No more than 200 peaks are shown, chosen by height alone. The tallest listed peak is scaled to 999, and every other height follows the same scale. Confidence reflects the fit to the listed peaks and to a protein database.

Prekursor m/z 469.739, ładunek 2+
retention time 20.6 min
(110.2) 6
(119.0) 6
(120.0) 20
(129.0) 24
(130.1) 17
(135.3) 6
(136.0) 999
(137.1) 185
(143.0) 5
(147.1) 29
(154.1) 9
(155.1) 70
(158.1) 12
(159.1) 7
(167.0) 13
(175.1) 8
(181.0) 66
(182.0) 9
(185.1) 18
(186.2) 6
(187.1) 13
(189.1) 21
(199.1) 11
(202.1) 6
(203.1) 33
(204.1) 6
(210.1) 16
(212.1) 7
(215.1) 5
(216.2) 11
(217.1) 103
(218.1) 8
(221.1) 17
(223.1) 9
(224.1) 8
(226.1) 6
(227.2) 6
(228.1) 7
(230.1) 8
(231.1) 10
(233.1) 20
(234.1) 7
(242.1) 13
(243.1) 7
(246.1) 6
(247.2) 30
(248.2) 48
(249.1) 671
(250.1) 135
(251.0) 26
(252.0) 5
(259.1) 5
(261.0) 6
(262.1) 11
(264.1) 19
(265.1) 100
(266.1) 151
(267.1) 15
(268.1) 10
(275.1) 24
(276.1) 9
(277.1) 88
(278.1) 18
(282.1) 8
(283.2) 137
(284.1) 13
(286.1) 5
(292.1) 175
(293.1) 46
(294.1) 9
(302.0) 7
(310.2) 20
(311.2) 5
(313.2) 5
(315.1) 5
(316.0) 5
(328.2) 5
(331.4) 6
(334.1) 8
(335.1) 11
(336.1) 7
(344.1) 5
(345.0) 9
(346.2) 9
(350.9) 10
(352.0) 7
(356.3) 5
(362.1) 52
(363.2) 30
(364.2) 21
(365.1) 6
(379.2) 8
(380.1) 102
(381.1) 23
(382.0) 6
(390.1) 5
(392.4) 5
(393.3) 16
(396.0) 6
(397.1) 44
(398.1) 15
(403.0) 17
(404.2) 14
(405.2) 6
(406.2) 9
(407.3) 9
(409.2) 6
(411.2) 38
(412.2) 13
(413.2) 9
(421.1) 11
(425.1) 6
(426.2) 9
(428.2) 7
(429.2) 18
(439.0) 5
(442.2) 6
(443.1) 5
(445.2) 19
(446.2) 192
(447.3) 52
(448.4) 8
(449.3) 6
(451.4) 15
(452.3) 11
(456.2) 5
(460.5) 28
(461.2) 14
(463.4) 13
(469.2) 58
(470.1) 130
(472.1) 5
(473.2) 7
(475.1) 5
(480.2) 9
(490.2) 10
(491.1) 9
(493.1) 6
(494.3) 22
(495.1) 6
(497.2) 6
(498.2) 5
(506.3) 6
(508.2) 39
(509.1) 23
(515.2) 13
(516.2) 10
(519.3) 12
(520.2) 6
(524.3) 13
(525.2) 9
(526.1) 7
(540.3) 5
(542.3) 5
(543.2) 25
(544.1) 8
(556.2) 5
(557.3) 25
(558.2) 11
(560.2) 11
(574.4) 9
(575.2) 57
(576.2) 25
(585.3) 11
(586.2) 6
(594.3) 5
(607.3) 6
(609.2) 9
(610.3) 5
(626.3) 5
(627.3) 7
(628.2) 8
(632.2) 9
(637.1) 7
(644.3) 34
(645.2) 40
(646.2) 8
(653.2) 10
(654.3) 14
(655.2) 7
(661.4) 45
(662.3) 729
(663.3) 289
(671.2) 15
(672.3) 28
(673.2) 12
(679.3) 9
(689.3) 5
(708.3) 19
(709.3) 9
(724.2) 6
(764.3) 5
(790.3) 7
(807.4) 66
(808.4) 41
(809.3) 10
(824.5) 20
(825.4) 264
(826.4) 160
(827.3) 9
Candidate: LYSEYQK(+8.01)
ID confidence: 99%
Elemental formula: C37[13C]6H63N7[15N]2O14
Share of listed intensity explained: 58%
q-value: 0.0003
Protein match: ARS-binding factor 2, mitochondrial (ABF2, Q02486)
Precursor neutral mass: 937.463 Da
Residues the ladder does not order: none
Interpreted peaks:
155.1 y1
283.2 y2
446.2 y3
575.2 y4
662.3 y5
825.4 y6
277.1 b2
364.2 b3
265.1 y2-H2O
266.1 y2-NH3
557.3 y4-H2O
644.3 y5-H2O
645.2 y5-NH3
807.4 y6-H2O
249.1 a2
136.0 Imm-Y
365.1 b3 M+1
447.3 y3 M+1
558.2 y4-H2O M+1
576.2 y4 M+1
646.2 y5-NH3 M+1
663.3 y5 M+1
826.4 y6 M+1

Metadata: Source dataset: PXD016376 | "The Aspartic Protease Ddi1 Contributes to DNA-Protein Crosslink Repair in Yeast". This sample is of Saccharomyces cerevisiae origin. Digestion of the proteins employed trypsin. Instrument = Orbitrap Fusion; fragmentation = HCD. Expect fragment mass errors of up to 0.5 m/z.